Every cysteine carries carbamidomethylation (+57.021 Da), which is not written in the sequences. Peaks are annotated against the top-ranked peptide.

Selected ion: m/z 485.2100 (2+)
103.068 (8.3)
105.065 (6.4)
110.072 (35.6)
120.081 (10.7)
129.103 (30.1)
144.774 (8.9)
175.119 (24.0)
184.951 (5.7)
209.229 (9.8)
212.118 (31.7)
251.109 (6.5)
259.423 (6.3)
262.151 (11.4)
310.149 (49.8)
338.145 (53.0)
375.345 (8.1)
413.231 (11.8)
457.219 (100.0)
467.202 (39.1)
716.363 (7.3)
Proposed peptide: no confident match
Observed mass: 968.405 Da

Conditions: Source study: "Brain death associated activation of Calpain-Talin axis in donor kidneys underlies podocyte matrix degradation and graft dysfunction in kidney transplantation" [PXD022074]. The sample derives from Homo sapiens. Sample details: run type: fraction series; material: kidney cortex biopsy, pooled; fraction: gel slice 03. The digestion used trypsin. The instrument was Q Exactive HF.